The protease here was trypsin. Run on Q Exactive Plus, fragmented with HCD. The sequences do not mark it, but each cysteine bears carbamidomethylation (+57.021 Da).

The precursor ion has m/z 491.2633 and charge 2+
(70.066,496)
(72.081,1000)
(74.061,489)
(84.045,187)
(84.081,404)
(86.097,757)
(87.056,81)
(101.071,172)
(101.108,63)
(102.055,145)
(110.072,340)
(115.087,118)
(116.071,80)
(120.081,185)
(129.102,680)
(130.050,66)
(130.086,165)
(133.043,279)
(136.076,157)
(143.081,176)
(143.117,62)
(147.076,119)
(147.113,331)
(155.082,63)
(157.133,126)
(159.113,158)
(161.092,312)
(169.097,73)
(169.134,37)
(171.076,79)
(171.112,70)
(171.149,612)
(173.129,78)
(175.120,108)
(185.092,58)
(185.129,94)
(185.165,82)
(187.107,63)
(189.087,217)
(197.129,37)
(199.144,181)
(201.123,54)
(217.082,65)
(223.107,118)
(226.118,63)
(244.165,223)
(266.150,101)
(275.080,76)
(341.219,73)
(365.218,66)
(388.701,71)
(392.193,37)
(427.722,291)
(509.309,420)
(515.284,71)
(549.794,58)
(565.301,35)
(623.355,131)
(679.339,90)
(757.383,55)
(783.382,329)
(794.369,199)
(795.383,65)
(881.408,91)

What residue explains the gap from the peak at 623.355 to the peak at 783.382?
Delta = 160.027; match: cysteine (C) with carbamidomethylation (residue mass 160.031).

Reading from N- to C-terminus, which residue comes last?
Lysine (K).

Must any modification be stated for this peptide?
None.

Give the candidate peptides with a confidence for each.
VVCNPPAPK (almost certain, 99%)

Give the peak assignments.
72.081 imm(V)
129.102 y(1)-H2O
171.149 a(2)
70.066 imm(P)
509.309 y(5)
84.081 imm(K-NH3)
147.113 y(1)
783.382 y(7)
133.043 imm(C(cam))
244.165 y(2)
199.144 b(2)
130.086 y(1)-NH3
623.355 y(6)
266.150 PPA internal
87.056 imm(N)
101.108 imm(K)
392.193 y(7)++